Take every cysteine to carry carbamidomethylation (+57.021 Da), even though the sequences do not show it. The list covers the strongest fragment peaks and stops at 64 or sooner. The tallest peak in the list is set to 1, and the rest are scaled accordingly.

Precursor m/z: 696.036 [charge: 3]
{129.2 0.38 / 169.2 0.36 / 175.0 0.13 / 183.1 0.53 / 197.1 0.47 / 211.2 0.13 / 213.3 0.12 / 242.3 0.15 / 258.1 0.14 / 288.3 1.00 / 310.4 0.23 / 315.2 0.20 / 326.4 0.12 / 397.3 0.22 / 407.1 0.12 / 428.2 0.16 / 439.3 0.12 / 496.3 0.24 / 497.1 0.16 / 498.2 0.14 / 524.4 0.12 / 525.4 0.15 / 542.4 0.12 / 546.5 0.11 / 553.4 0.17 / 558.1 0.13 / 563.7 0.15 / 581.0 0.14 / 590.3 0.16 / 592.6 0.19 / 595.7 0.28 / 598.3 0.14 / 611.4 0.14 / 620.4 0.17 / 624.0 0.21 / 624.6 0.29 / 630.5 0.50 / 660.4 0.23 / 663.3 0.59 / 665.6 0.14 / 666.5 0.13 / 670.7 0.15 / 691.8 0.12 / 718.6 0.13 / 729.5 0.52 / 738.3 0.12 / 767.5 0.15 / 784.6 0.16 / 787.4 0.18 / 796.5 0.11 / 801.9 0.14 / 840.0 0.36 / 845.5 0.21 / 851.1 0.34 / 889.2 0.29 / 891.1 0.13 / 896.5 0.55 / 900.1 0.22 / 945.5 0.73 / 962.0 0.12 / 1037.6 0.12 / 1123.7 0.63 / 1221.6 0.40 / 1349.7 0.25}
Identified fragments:
y1: 175.0
y2: 288.3
y6: 729.5
y7: 896.5
y10: 1221.6
y10^2: 611.4
y11: 1349.7
y14^2: 845.5
y15^2: 889.2
y16^2: 945.5
b2: 197.1
b3: 310.4
b4: 397.3
b5: 496.3
b6: 624.6
b10^2: 546.5
b16^2: 900.1
y15-H3PO4^2: 840.0
b12-H3PO4^2: 630.5
b16-H3PO4^2: 851.1
b16-H2O^2: 891.1
a2: 169.2
Peptide: VPLSVQLKPEVS[Phospho]PTQDIR (confidence 98%)
Calculated mass: 2085.0871 Da | Matched intensity: 50% | Bond coverage: 12 of 17 | Protein: RanBP-type and C3HC4-type zinc finger-containing protein 1 (RBCK1, Q9BYM8) | Protein positions: 39-56 | Stretches of unproven order: V1-P2, P9-E10, P13-D16

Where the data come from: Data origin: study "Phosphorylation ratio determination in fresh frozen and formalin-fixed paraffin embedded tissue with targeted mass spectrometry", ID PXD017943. Organism of origin: Homo sapiens. Recorded for this sample: material: fresh frozen brain tissue; clinical group: glioblastoma multiforme. Data were collected on Orbitrap Fusion Lumos. Fragment tolerance: 0.5 m/z.